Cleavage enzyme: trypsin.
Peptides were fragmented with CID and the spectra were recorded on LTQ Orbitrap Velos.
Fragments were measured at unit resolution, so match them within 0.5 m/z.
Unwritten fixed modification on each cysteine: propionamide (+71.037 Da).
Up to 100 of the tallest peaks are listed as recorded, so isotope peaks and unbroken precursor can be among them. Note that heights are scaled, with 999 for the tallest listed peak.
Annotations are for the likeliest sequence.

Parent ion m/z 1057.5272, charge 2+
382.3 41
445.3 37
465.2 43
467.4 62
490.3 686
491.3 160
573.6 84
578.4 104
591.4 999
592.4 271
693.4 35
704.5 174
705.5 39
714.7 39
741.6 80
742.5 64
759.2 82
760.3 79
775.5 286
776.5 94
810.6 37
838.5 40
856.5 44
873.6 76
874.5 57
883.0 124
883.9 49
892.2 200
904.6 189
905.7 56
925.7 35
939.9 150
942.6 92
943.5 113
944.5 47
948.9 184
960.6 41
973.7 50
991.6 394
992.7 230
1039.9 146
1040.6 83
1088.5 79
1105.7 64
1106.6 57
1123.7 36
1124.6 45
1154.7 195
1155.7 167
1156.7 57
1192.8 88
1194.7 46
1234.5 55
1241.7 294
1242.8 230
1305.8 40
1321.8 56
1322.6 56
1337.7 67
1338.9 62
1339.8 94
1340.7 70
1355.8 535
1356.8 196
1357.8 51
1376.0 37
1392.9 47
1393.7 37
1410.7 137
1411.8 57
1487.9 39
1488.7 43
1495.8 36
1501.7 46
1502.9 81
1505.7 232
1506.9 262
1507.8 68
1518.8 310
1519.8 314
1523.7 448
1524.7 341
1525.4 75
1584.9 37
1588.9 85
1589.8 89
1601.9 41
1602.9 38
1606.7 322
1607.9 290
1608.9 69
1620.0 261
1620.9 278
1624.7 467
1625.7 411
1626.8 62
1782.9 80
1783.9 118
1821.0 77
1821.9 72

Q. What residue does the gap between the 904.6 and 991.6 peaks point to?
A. The distance between the peaks is 87.0, which fits the residue mass of serine (S), 87.0.

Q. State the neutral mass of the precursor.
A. First m/z − 1.00728, then × 2: 2113.040 Da.

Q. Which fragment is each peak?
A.
  490.3 y4
  591.4 y5 +T
  704.5 y6 +I
  775.5 y7 +A
  904.6 y8 +E
  991.6 y9 +S
  1154.7 y10 +Y
  1241.7 y11 +S
  1355.8 y12 +N
  1518.8 y13 +Y
  1620.0 y14 +T
  810.6 y14^2+
  1782.9 y15 +Y
  892.2 y15^2+
  873.6 b7
  960.6 b8 +S
  1123.7 b9 +Y
  1339.8 b11 +SE
  1410.7 b12 +A
  1523.7 b13 +I
  1624.7 b14 +T
  1821.0 b16 +PV
  973.7 y9-H2O
  1337.7 y12-H2O
  1501.7 y13-NH3
  1601.9 y14-H2O
  883.0 y15-H2O^2+
  578.4 b5-H2O
  741.6 b6-H2O
  856.5 b7-NH3
  942.6 b8-H2O
  943.5 b8-NH3
  1505.7 b13-H2O
  1606.7 b14-H2O
  467.4 a4
  1495.8 a13
  491.3 y4 isotope
  592.4 y5 isotope
  705.5 y6 isotope
  776.5 y7 isotope
  905.7 y8 isotope
  944.5 b8-NH3 isotope
  992.7 y9 isotope
  1155.7 y10 isotope
  1242.8 y11 isotope
  1338.9 y12-H2O isotope
  1340.7 b11 isotope
  1356.8 y12 isotope
  1411.8 b12 isotope
  1519.8 y13 isotope
  1524.7 b13 isotope
  1607.9 b14-H2O isotope
  1620.9 y14 isotope
  1625.7 b14 isotope
  1821.9 b16 isotope

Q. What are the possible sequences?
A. FALYTYNSYSEAITPVFK, probability 99%

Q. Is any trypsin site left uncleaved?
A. No, none.

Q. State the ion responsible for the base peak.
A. The ion observed at m/z 591.4 is y5. It represents the last 5 residues (TPVFK), charge 1+.